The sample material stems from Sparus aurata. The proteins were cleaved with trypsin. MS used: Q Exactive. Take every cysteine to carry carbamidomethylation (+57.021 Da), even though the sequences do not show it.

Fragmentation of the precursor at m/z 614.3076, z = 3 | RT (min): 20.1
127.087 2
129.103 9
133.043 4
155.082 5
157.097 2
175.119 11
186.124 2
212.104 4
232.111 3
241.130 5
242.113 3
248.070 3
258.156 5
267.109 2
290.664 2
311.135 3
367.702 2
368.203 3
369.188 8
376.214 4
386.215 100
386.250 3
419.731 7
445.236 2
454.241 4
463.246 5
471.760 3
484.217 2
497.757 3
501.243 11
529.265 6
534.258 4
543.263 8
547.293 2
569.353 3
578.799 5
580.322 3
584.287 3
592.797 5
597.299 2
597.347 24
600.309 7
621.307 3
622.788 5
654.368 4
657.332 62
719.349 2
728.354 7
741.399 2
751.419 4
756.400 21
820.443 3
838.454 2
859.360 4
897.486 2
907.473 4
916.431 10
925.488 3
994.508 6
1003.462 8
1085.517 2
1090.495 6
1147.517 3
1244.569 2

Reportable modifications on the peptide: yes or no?
No, none.

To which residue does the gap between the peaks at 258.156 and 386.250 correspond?
Delta = 128.094; match: lysine (K) (residue mass 128.095).

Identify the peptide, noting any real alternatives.
TRKPNPGSSCVGVDPNR
Reliability: high

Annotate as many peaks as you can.
| m/z | ion |
|---|---|
| 175.119 | y1 |
| 386.215 | y3 |
| 501.243 | y4 |
| 600.309 | y5 |
| 657.332 | y6 |
| 756.400 | y7 |
| 916.431 | y8 |
| 1003.462 | y9 |
| 1090.495 | y10 |
| 1147.517 | y11 |
| 1244.569 | y12 |
| 622.788 | y12++ |
| 258.156 | b2 |
| 386.250 | b3 |
| 597.347 | b5 |
| 751.419 | b7 |
| 376.214 | b7++ |
| 838.454 | b8 |
| 419.731 | b8++ |
| 925.488 | b9 |
| 463.246 | b9++ |
| 1085.517 | b10 |
| 543.263 | b10++ |
| 592.797 | b11++ |
| 621.307 | b12++ |
| 728.354 | b14++ |
| 368.203 | y3-H2O |
| 369.188 | y3-NH3 |
| 484.217 | y4-NH3 |
| 241.130 | b2-NH3 |
| 580.322 | b5-NH3 |
| 290.664 | b5-NH3++ |
| 367.702 | b7-NH3++ |
| 820.443 | b8-H2O |
| 907.473 | b9-H2O |
| 454.241 | b9-H2O++ |
| 534.258 | b10-H2O++ |
| 584.287 | b11-NH3++ |
| 719.349 | b14-H2O++ |
| 569.353 | a5 |
| 897.486 | a9 |
| 127.087 | PG-CO internal |
| 129.103 | VG-CO internal |
| 155.082 | PG internal |
| 157.097 | VG internal |
| 212.104 | PN internal |
| 242.113 | PGS internal |
| 248.070 | SC internal |
| 133.043 | immonium C(cam) |

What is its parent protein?
Carboxypeptidase A1 (CPA1, A0A671V027), residues 278 to 294.

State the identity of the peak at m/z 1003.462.
For m/z 1003.462, the assignment is y9: the last 9 residues (SCVGVDPNR), charge 1+.